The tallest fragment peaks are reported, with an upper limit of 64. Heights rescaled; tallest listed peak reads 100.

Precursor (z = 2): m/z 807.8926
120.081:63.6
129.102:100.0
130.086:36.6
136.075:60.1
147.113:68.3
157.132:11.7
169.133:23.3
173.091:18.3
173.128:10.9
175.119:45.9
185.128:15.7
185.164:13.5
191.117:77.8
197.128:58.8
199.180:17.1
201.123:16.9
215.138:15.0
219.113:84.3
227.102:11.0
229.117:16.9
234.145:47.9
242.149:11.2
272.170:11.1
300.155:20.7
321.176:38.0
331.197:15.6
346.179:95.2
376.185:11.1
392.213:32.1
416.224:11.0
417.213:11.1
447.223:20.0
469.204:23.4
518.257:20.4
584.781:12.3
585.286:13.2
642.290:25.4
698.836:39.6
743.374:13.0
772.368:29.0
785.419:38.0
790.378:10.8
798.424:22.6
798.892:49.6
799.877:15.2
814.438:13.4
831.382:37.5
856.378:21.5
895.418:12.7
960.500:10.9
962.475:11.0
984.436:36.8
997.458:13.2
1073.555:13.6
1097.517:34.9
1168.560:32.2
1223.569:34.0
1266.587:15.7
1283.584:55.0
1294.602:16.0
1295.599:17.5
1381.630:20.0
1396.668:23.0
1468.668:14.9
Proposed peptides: {"AFLDALQNQAEASSK with a sodium ion in place of a proton (+21.982 Da); the site is not settled": "strong"}
Taxon: Homo sapiens
Precursor neutral mass: 1613.771 Da
Peaks accounted for:
* 147.113 = y1
* 234.145 = y2
* 321.176 = y3
* 392.213 = y4
* 856.378 = y8
* 984.436 = y9
* 1097.517 = y10
* 1168.560 = y11
* 584.781 = y11^2+
* 1283.584 = y12
* 642.290 = y12^2+
* 1396.668 = y13
* 698.836 = y13^2+
* 772.368 = y14^2+
* 219.113 = b2
* 447.223 = b4
* 518.257 = b5
* 1223.569 = b11
* 1294.602 = b12
* 1381.630 = b13
* 1468.668 = b14
* 129.102 = y1-18
* 130.086 = y1-17
* 191.117 = a2
* 798.892 = prec-18^2+
* 157.132 = internal AL-28
* 185.128 = internal AL
* 201.123 = internal LD-28
* 229.117 = internal LD
* 242.149 = internal LQ
* 300.155 = internal LDA
* 376.185 = internal FLD
* 120.081 = imm F
* 585.286 = y11^2+ isotope
* 1295.599 = b12 isotope

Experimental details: Species listed for the study: Homo sapiens and Mus musculus. Proteins were proteolysed with trypsin. Instrument of acquisition: Q Exactive.